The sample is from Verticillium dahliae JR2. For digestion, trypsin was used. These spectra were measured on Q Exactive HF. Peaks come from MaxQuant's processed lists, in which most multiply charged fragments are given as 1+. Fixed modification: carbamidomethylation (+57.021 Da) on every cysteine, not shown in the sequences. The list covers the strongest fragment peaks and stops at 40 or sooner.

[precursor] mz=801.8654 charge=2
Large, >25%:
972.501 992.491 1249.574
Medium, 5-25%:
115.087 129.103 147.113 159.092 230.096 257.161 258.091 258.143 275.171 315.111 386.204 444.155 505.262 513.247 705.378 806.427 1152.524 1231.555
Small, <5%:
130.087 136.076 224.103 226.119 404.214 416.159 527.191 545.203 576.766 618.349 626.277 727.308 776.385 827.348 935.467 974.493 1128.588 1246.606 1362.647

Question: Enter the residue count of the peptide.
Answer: Peptide length = 14 residues.

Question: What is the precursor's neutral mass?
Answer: In daltons, 1601.716, from (m/z − 1.00728) × 2.

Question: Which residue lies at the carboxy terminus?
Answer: It is lysine (K).

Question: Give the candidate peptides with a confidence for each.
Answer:
  (-17.03)-QELPCGETSITEQK 99%

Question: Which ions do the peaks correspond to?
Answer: [(129.10, "y1-H2O"), (130.09, "y1-NH3"), (147.11, "y1"), (230.10, "internal PC-CO"), (257.16, "y2-H2O"), (258.09, "internal PC"), (258.14, "y2-NH3"), (275.17, "y2"), (315.11, "internal PCG"), (386.20, "y3-H2O"), (404.21, "y3"), (444.16, "internal PCGE"), (505.26, "y4"), (545.20, "internal PCGET"), (576.77, "y10(2+)"), (618.35, "y5"), (705.38, "y6"), (806.43, "y7"), (935.47, "y8"), (992.49, "y9"), (1152.52, "y10"), (1231.56, "y11-H2O"), (1249.57, "y11"), (1362.65, "y12")]

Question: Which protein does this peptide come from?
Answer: Alpha-mannosidase (BJF96_g2169, A0AA45APC9), residues 838 to 851 (not unique: other genes encoding it, 1).